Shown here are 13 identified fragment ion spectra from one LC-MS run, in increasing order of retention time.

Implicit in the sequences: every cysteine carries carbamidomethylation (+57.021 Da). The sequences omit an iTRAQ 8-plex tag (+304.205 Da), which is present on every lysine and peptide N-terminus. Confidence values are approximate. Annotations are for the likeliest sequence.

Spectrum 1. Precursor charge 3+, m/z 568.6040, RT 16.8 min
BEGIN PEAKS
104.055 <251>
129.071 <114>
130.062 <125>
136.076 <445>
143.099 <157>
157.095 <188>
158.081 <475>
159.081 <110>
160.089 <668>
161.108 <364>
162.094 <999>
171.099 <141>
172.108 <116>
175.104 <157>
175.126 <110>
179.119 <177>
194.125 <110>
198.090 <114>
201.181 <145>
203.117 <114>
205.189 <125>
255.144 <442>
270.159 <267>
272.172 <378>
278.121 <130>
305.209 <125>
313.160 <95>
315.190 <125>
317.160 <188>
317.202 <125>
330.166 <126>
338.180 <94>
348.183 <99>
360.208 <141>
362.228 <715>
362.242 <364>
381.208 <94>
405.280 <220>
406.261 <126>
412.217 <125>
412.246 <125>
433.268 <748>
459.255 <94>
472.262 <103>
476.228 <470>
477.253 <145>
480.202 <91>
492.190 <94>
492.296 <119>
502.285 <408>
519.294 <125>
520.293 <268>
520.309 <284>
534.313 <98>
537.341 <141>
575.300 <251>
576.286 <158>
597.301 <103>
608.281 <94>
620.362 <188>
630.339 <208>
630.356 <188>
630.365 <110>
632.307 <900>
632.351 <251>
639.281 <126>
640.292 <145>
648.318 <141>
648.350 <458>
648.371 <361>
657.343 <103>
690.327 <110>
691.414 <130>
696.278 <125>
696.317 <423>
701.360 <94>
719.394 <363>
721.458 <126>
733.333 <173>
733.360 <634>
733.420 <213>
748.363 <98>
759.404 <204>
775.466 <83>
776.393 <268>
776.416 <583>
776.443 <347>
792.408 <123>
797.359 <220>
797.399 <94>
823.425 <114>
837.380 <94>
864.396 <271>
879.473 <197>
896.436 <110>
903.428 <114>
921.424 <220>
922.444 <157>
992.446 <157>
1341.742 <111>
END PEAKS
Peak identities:
104.055	imm(M)
136.076	imm(Y)
255.144	y2-NH3
272.172	y2
305.209	cleaved tag
362.228	b1
405.280	a2
433.268	b2
476.228	y4
502.285	b3-H2O
520.309	b3
620.362	a4
630.356	b4-H2O
639.281	y5
648.371	b4
696.317	y6
719.394	b5
733.360	y7-CH4SO
759.404	b6-NH3
776.416	b6
797.359	y7
864.396	y8-CH4SO
921.424	y9-CH4SO
Interpretation: GASQAGMTGYGM(+15.99)PR (high, 99%)

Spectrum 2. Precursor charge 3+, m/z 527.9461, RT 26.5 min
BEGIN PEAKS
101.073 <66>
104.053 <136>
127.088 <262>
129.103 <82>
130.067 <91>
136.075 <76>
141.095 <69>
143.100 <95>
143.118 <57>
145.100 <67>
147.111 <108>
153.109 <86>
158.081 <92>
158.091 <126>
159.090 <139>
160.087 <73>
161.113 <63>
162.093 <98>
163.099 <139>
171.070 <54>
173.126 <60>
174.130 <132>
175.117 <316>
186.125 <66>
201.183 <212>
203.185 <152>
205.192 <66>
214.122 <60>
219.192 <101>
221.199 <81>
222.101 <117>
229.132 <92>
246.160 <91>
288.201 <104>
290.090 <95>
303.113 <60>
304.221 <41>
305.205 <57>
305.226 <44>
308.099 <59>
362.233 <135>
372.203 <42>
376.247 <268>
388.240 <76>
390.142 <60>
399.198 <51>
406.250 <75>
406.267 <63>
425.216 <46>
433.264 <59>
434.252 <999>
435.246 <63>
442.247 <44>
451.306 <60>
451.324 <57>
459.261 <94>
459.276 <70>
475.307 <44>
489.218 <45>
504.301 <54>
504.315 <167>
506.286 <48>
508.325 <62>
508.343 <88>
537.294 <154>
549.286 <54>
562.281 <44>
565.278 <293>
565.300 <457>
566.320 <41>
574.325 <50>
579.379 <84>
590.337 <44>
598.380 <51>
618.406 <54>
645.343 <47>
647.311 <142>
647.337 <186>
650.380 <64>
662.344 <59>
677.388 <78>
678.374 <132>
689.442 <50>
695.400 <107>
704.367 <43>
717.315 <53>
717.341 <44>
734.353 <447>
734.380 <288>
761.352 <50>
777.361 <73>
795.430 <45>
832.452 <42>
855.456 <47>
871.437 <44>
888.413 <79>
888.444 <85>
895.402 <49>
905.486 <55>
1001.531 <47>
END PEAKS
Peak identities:
104.053	imm(M)
158.091	y1-NH3
175.117	y1
288.201	y2
362.233	b1
435.246	y3
549.286	y4
590.337	b3
645.343	y5-NH3
677.388	b4
888.413	y7-NH3
Interpretation: GLDSDQLNM(+15.99)LR (fairly high, 90%)
Organism: Felis catus

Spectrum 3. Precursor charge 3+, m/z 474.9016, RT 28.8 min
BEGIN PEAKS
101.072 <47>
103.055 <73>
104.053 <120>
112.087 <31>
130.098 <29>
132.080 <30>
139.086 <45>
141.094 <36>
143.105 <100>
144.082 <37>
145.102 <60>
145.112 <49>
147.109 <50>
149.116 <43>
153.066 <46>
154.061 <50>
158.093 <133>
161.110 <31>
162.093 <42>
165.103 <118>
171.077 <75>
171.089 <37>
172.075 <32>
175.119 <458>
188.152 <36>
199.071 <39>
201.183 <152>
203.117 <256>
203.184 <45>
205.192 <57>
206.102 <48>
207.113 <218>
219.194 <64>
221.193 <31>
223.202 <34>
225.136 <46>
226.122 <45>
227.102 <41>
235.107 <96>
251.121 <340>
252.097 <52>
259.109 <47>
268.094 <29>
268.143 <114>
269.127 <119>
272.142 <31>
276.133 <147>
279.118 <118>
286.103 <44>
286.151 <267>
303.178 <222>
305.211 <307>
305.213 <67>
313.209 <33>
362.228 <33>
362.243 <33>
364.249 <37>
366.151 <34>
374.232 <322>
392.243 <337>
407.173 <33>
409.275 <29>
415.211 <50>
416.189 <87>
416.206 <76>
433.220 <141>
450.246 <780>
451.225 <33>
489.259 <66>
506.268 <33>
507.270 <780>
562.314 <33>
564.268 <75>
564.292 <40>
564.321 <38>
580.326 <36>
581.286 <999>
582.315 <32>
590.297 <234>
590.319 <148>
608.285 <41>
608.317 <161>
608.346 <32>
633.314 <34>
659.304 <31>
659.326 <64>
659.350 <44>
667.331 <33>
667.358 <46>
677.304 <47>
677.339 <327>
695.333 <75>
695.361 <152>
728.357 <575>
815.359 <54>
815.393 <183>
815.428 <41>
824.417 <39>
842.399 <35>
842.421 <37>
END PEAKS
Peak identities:
101.072	imm(Q)
104.053	imm(M)
112.087	imm(R-NH3)
158.093	y1-NH3
175.119	y1
207.113	int(SF-CO)
235.107	int(SF)
251.121	int(FM-CO)
276.133	int(FQ)
279.118	int(FM)
286.151	y2-NH3
303.178	y2
305.213	cleaved tag
364.249	a1
366.151	int(SFM)
392.243	b1
407.173	int(MFQ)
433.220	y3-NH3
450.246	y3
489.259	b2-H2O
507.270	b2
564.268	y4-NH3
580.326	a3
581.286	y4
590.319	b3-H2O
608.317	b3
667.358	a4
677.339	b4-H2O
695.361	b4
728.357	y5
815.393	y6
824.417	b5-H2O
842.421	b5
Interpretation: SDTSFMFQR (high, 99%)
Organism: Felis catus

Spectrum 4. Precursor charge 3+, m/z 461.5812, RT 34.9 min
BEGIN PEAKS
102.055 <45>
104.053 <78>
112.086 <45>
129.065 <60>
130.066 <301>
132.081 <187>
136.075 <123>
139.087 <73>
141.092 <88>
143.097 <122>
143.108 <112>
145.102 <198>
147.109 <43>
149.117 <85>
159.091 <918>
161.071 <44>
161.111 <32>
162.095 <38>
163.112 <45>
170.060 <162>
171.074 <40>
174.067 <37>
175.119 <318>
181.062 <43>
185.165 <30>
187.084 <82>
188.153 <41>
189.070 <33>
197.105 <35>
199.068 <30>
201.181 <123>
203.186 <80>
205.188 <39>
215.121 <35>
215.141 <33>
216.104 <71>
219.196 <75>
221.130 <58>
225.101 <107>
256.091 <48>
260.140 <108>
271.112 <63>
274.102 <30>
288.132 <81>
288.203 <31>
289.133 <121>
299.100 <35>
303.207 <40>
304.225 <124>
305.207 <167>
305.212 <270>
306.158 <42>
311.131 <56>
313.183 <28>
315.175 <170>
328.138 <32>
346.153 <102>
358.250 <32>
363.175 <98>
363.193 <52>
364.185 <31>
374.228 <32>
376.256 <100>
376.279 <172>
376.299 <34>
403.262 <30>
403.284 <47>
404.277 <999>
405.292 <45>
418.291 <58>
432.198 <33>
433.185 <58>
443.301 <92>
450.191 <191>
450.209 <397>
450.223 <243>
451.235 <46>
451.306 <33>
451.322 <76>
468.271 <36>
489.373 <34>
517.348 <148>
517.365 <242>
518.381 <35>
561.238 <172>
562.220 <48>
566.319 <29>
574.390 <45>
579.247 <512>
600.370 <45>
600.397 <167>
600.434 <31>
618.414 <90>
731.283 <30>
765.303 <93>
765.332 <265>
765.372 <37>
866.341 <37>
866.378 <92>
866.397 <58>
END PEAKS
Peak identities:
102.055	imm(E)
104.053	imm(M)
112.086	imm(R-NH3)
159.091	imm(W)
175.119	y1
189.070	int(GM)
256.091	int(ESG-H2O)
260.140	int(TW-CO)
274.102	int(ESG)
288.132	int(TW)
289.133	y2-NH3
305.212	cleaved tag
306.158	y2
346.153	y3-NH3
363.175	y3
376.279	a1
404.277	b1
432.198	y4-H2O
433.185	y4-NH3
450.209	y4
489.373	a2
517.365	b2
561.238	y5-H2O
562.220	y5-NH3
579.247	y5
600.397	b3-H2O
618.414	b3
765.332	y6
866.378	y7
Interpretation: VLTWESGMR (high, 99%)
Organism: Felis catus

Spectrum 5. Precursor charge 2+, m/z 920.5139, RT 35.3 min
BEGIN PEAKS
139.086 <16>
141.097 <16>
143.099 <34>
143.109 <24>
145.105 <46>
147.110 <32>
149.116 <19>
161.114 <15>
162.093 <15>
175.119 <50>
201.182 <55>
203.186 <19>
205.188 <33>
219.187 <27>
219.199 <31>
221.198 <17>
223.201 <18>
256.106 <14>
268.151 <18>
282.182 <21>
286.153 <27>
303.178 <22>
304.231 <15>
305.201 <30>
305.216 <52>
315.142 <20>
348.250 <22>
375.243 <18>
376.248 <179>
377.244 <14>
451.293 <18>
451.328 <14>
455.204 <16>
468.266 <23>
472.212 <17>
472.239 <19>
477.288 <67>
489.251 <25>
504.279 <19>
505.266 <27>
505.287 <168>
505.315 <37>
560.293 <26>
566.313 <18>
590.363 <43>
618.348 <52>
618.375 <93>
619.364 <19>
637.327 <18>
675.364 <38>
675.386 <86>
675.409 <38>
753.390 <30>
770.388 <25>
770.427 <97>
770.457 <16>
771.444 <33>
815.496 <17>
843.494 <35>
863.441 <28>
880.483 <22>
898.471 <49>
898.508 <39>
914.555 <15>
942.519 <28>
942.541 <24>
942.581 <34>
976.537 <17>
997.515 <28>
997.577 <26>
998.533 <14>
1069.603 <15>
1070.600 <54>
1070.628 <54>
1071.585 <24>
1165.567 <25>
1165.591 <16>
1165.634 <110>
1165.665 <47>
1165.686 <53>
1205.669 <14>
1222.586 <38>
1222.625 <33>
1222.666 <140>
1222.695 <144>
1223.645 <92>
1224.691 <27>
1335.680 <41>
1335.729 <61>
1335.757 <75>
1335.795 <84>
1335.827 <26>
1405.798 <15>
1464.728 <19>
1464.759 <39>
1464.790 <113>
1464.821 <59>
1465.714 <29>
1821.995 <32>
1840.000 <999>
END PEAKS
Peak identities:
175.119	y1
282.182	int(PLA)
286.153	y2-NH3
303.178	y2
348.250	a1
376.248	b1
472.239	y3-NH3
477.288	a2
489.251	y3
505.287	b2
560.293	y4
618.375	b3
675.386	b4
753.390	y6-NH3
770.427	y6
843.494	b6
898.471	y7
914.555	a7
942.541	b7
997.577	y8
1070.628	b8
1165.634	y10
1222.666	y11
1335.757	y12
1464.790	y13
Interpretation: AELGPAVQPLAWQR (high, 99%)
Organism: Felis catus

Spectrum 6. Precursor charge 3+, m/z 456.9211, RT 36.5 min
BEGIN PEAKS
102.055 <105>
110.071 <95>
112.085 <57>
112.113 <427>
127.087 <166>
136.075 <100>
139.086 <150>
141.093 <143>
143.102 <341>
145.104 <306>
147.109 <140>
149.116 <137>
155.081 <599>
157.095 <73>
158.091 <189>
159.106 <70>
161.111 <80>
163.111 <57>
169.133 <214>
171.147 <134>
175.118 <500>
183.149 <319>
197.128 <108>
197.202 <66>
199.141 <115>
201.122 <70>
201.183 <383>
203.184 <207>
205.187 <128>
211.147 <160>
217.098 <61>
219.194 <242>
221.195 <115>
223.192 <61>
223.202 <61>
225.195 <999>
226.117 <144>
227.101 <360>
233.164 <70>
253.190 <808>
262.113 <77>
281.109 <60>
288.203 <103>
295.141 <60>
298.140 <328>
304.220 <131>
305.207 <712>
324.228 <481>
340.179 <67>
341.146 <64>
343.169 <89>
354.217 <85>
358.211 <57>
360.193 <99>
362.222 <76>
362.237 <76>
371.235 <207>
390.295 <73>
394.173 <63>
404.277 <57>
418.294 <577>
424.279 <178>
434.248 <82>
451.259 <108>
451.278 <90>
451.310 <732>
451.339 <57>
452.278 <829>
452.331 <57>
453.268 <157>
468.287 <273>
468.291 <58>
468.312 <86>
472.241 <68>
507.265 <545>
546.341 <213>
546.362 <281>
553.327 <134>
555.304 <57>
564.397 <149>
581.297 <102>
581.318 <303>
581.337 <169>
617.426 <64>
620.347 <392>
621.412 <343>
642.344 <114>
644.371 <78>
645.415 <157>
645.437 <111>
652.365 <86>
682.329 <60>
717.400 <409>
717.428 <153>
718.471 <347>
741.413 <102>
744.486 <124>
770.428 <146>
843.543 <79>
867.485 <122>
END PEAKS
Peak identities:
102.055	imm(E)
112.085	imm(R-NH3)
158.091	y1-NH3
175.118	y1
343.169	y3-NH3
360.193	y3
424.279	a1
452.278	b1
507.265	y4
553.327	a2
581.318	b2
620.347	y5
652.365	b3
717.400	y6
Interpretation: FEAPLFNAR (high, 99%)
Organism: Felis catus

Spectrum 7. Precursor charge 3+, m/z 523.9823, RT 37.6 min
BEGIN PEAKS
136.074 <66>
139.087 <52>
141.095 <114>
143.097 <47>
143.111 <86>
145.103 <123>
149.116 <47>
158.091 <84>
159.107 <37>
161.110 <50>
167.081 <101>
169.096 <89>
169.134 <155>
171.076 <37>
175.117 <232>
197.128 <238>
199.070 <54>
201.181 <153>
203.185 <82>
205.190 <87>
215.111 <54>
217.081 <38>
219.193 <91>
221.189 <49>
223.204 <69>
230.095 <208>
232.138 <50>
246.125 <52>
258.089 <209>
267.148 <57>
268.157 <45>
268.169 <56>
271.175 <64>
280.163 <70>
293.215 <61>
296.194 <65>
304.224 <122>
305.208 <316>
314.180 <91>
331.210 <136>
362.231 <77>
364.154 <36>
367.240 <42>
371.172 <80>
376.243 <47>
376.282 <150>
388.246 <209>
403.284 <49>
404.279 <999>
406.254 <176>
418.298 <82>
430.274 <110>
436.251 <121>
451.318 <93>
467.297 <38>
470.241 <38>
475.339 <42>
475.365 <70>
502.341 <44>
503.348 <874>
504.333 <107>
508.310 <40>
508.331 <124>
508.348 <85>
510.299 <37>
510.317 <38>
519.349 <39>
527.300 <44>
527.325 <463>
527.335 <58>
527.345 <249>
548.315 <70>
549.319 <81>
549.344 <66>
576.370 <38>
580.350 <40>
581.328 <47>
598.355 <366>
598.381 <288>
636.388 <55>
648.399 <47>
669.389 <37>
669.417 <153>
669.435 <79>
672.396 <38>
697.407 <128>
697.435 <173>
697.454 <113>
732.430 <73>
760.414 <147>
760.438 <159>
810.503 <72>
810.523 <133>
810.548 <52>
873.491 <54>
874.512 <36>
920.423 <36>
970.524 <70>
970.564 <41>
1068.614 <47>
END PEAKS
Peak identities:
158.091	y1-NH3
175.117	y1
215.111	y2-NH3
232.138	y2
296.194	int(PVV)
314.180	y3-NH3
331.210	y3
371.172	int(PCL)
376.282	a1
404.279	b1
430.274	y4
470.241	int(VPCL)
503.348	b2
510.299	y5-NH3
527.335	y5
598.355	y6
697.435	y7
760.438	b4
810.523	y8
970.564	y9
Interpretation: VVPCLVAPVVGR (high, 99%)
Organism: Felis catus

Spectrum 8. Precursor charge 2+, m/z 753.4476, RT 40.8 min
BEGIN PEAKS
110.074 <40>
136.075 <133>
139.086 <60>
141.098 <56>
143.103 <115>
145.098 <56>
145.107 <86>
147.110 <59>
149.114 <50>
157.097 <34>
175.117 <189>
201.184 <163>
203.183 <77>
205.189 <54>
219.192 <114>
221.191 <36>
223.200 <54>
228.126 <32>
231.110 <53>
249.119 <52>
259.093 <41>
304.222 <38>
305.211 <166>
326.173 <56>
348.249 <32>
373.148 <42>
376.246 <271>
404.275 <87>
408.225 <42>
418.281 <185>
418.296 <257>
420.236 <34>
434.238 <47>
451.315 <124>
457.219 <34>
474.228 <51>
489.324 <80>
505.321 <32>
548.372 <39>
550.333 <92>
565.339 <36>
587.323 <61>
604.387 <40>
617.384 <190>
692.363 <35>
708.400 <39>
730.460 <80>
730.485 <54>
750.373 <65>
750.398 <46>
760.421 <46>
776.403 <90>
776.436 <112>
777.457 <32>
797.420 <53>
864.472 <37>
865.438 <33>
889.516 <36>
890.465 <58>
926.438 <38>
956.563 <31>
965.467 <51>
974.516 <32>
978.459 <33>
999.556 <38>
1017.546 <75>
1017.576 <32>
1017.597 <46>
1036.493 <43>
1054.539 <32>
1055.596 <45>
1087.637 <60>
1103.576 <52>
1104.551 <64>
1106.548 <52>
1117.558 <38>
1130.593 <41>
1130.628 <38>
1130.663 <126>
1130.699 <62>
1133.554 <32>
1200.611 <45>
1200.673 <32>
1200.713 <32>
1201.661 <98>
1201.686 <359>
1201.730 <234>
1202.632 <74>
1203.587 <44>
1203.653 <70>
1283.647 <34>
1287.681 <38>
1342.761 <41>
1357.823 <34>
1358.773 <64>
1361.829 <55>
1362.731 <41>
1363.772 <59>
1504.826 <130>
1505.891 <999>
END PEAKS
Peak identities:
136.075	imm(Y)
175.117	y1
305.211	cleaved tag
348.249	a1
376.246	b1
434.238	y3-NH3
489.324	b2
550.333	y4
617.384	b3
730.485	b4
776.436	y6
889.516	y7
956.563	b6
999.556	y8-H2O
1017.576	y8
1130.663	y9
1200.673	b8-H2O
1201.686	b8-NH3
1505.891	precursor
Interpretation: ALQIPEVYLR (high, 99%)
Organism: Felis catus

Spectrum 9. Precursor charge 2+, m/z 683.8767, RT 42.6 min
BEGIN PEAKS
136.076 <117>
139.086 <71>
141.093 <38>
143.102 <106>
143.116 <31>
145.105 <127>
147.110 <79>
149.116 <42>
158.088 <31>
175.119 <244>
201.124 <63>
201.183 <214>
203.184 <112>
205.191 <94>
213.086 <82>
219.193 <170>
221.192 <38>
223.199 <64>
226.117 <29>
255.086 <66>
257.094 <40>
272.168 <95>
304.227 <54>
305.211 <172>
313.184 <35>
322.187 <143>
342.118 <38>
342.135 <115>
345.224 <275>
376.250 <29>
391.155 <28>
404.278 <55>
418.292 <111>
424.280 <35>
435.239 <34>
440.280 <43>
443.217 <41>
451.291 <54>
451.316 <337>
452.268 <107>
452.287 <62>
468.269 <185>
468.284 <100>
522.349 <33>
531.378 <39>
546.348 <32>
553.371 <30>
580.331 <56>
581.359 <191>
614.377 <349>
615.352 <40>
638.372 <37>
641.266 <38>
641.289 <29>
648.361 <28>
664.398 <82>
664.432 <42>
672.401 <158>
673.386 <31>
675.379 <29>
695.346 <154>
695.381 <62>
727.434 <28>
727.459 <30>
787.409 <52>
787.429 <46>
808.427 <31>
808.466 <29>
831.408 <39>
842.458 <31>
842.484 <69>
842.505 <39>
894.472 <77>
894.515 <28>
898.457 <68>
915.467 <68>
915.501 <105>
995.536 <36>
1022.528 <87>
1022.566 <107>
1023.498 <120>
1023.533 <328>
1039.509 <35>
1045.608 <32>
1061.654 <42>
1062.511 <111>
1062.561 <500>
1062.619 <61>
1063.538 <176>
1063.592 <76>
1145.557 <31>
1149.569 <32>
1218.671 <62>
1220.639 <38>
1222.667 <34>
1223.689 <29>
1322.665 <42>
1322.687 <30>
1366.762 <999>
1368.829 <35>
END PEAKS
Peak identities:
175.119	y1
305.211	cleaved tag
345.224	y3
424.280	a1
443.217	y4-NH3
452.287	b1
580.331	b2
672.401	y6
675.379	precursor-NH3²⁺
787.429	y7
808.466	b4
898.457	y8-NH3
915.501	y8
1022.528	b6
1366.762	precursor
Interpretation: FQDLVDAVR (fairly high, 90%)
Organism: Felis catus

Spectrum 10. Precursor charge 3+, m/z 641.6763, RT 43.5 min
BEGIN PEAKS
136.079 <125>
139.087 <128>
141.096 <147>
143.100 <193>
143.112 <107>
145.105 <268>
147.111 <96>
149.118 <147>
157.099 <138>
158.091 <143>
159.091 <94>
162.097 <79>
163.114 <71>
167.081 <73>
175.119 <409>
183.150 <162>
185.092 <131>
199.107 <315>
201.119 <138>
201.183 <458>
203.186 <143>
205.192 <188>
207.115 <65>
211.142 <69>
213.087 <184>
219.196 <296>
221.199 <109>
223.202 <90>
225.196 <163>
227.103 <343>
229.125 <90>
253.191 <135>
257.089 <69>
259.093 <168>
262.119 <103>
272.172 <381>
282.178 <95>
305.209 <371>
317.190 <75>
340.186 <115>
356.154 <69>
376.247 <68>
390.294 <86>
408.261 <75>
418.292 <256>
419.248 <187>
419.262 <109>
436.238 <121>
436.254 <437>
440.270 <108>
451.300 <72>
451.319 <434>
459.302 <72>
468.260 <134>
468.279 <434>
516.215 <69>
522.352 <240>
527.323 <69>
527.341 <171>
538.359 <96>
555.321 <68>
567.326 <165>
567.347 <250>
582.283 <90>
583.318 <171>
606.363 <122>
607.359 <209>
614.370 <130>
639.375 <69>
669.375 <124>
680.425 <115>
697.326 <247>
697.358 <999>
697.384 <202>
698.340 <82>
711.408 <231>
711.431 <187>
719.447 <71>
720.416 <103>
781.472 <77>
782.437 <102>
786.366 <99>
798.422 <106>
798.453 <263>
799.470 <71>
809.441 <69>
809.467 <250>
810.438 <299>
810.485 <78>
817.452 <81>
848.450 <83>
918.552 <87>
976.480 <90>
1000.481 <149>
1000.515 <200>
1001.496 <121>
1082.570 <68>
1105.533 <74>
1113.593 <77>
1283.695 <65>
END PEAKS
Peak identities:
158.091	y1-NH3
175.119	y1
282.178	int(PIA)
317.190	y3
408.261	a1
436.254	b1
527.323	y5
555.321	a2
583.318	b2
614.370	y6
669.375	a3
697.358	b3
711.408	y7
798.453	y8
810.438	b4
1000.515	y10
1113.593	y11
Interpretation: MFNIISDSPSPIAAR (high, 99%)
Organism: Felis catus

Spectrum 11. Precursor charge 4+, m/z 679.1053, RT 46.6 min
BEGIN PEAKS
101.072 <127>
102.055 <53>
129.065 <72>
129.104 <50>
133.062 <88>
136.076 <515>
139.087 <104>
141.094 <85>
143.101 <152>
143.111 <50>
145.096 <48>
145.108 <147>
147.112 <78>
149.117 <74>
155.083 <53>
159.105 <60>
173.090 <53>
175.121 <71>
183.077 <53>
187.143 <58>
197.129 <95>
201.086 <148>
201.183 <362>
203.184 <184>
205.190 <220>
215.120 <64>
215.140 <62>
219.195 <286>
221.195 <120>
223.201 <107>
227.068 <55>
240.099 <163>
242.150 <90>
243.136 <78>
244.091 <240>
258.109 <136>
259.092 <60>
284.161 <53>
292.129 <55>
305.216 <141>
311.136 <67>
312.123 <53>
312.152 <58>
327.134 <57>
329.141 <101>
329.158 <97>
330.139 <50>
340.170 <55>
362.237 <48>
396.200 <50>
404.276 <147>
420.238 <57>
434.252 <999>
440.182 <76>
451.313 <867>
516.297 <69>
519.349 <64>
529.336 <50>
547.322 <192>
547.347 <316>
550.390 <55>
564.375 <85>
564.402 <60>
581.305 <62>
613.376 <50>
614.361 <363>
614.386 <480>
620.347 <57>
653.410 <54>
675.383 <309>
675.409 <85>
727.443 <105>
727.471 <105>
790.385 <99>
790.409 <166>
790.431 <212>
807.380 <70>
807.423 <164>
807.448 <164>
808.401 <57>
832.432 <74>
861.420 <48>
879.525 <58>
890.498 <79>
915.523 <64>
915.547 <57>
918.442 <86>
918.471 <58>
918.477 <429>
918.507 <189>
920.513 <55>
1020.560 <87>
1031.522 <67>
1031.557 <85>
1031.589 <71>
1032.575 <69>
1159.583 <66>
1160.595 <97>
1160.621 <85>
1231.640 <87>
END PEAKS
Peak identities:
101.072	imm(Q)
102.055	imm(E)
136.076	imm(Y)
305.216	cleaved tag
434.252	b1
451.313	y1
519.349	a2
529.336	b2-H2O
547.347	b2
614.386	y2
675.409	b3
727.471	y3
790.431	b4
890.498	a5
915.547	y5
918.477	b5
1031.557	b6
1160.621	b7
1231.640	b8
Interpretation: ELQDQLEAEQYFSTLYK (high, 99%)

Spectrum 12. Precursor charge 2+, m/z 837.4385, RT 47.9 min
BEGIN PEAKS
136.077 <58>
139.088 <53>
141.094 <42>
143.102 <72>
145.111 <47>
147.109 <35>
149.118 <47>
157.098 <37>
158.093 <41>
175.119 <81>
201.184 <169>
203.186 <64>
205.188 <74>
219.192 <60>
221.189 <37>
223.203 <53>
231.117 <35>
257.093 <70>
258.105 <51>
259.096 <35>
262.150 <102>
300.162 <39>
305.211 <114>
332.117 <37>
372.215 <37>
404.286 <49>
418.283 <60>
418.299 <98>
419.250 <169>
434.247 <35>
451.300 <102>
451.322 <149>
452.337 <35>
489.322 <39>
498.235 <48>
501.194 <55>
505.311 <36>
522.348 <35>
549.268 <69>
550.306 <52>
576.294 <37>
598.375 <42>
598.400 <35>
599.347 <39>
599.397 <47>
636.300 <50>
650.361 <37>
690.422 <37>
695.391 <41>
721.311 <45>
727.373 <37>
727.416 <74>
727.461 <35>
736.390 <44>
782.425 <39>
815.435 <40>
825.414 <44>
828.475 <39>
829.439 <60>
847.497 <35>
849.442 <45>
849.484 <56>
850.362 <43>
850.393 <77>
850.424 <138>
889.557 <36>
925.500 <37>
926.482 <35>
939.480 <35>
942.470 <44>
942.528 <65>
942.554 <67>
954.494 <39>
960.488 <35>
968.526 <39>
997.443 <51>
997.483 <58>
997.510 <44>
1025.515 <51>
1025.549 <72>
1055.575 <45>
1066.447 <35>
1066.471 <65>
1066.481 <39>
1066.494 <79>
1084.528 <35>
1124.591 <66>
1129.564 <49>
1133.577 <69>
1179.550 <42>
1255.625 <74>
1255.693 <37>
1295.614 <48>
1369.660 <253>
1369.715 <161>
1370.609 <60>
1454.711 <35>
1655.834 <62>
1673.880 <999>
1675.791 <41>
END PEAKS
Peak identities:
158.093	y1-NH3
175.119	y1
262.150	y2
305.211	cleaved tag
419.250	b1
550.306	b2
736.390	b4
825.414	y7
849.484	b5
1025.515	y9
1124.591	y10
1255.625	y11
1673.880	precursor
Interpretation: NMVSILSSFESR (fairly high, 90%)
Organism: Felis catus

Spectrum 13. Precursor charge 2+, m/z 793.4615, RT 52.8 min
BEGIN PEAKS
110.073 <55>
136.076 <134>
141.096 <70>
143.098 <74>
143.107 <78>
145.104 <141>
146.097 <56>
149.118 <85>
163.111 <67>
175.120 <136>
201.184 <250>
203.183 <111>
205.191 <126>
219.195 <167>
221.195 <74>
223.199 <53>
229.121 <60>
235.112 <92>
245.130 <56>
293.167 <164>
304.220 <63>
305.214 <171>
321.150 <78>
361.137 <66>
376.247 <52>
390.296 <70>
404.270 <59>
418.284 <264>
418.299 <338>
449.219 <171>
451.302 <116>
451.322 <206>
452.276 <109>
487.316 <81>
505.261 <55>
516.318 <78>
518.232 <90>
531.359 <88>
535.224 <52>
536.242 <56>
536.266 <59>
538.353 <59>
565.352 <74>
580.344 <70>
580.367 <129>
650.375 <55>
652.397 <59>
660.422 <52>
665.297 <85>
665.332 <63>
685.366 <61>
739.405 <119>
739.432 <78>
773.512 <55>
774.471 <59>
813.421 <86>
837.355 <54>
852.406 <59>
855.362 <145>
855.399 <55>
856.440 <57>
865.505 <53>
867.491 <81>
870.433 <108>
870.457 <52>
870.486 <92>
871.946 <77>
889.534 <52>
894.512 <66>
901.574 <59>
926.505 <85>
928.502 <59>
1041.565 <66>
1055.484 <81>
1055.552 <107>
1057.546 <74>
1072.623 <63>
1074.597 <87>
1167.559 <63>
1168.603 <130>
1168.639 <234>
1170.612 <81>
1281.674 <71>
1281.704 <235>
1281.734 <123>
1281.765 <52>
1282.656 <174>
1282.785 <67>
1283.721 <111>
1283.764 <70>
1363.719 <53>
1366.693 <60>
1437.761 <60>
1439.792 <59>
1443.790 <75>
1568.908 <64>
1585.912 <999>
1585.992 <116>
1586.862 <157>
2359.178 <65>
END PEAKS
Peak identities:
136.076	imm(Y)
175.120	y1
305.214	cleaved tag
390.296	a1
418.299	b1
660.422	b3
685.366	y5
773.512	b4
813.421	y6
901.574	b5
926.505	y7
1055.552	y8
1168.639	y9
Interpretation: LLELQYFISR (fairly high, 90%)
Organism: Felis catus

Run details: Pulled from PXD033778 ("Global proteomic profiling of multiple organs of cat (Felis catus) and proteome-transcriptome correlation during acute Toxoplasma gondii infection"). The biological material was derived from Felis catus. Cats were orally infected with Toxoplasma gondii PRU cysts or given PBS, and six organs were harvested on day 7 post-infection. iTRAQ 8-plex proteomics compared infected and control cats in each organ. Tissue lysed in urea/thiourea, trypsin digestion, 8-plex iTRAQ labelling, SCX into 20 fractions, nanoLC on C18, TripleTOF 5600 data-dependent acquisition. Conditions of this sample: time: 7 days post-infection. Digestion enzyme: trypsin. These spectra were measured on TripleTOF 5600.